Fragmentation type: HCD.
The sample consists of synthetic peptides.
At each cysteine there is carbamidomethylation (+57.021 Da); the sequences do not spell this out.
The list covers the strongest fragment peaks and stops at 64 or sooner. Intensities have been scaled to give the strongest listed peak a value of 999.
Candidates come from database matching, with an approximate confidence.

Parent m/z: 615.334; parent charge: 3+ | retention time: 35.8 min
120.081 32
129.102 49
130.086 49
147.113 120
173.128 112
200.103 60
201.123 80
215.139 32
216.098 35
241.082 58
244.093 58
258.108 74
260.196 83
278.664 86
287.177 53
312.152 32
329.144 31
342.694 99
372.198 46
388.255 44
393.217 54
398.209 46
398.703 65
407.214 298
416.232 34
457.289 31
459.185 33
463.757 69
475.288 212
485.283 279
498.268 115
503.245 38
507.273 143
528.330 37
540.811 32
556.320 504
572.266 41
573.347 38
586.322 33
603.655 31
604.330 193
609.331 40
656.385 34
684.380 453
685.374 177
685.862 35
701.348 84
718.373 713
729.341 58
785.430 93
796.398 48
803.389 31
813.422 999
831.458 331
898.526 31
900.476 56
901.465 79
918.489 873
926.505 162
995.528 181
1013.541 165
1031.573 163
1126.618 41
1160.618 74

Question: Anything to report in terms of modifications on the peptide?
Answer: No, none to report.

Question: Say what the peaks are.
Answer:
y1-H2O	129.102
y1-NH3	130.086
y1	147.113
internal-SL-CO	173.128
internal-AQ	200.103
internal-SL	201.123
internal-QS	216.098
internal-NE	244.093
internal-QE	258.108
y2	260.196
b5^2	278.664
internal-AQE	329.144
b6^2	342.694
b3	372.198
y3	388.255
b7-H2O^2	398.209
b7-NH3^2	398.703
b7^2	407.214
y7^2	416.232
a4	457.289
internal-NESQ	459.185
b8^2	463.757
y4	475.288
b4	485.283
b9-H2O^2	498.268
b9^2	507.273
b5	556.320
y5-H2O	586.322
y5	604.330
precursor-H2O^3	609.331
a6	656.385
b6	684.380
y6-NH3	701.348
y6	718.373
a7	785.430
b7-NH3	796.398
b7	813.422
y7	831.458
y8-H2O	900.476
y8-NH3	901.465
y8	918.489
b8	926.505
b9-H2O	995.528
b9	1013.541
y9	1031.573
b10	1126.618
y10	1160.618

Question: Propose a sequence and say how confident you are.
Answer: RQSLAQELSLNESQIK
Confidence: very high, 99%

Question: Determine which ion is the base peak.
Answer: What appears at m/z 813.422 is b7, namely the first 7 residues (RQSLAQE), charge 1+.

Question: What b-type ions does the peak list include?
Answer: b3, b4, b5, b6, b7, b8, b9 and b10.

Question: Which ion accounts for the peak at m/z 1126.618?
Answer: The m/z 1126.618 peak is b10, meaning the first 10 residues (RQSLAQELSL), charge 1+.

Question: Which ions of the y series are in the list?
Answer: y1, y2, y3, y4, y5, y6, y7, y8, y9 and y10.